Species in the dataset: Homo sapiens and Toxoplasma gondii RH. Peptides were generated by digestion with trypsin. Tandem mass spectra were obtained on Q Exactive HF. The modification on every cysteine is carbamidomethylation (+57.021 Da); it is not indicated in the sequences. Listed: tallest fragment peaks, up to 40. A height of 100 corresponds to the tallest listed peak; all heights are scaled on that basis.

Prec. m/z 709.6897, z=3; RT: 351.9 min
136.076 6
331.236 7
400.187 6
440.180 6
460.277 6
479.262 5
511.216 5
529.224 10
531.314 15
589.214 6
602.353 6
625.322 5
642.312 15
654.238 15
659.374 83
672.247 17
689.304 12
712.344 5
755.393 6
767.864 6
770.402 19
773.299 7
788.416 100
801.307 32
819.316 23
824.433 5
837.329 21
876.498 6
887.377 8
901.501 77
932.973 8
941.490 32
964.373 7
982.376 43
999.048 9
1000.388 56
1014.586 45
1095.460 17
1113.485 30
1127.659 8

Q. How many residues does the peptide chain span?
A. Residue count: 20.

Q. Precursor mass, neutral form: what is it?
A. In daltons, 2126.047, from (m/z − 1.00728) × 3.

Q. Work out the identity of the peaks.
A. 331.236 -> y3 +AIK, 460.277 -> y4 +E, 531.314 -> y5 +A, 602.353 -> y6 +A, 659.374 -> y7 +G, 788.416 -> y8 +E, 901.501 -> y9 +L, 1014.586 -> y10 +L, 589.214 -> b6, 837.329 -> b8 +TF, 1000.388 -> b9 +Y, 1113.485 -> b10 +I, 770.402 -> y8-H2O, 672.247 -> b7-H2O, 819.316 -> b8-H2O, 982.376 -> b9-H2O, 1095.460 -> b10-H2O, 136.076 -> imm Y

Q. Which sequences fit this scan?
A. {"EGETGDTFYILLEGAAEAIK": 0.99}

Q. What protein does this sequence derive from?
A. cAMP-dependent protein kinase regulatory subunit (BN1205_089740, A0A0F7UTU3, Toxoplasma gondii), residues 287 to 306.

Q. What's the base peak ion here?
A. m/z 788.416: y8, the last 8 residues (EGAAEAIK), charge 1+.

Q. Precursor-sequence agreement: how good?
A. Calculated m/z: 709.6879; error: +2.5 ppm.

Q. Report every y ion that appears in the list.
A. y3, y4, y5, y6, y7, y8, y9 and y10.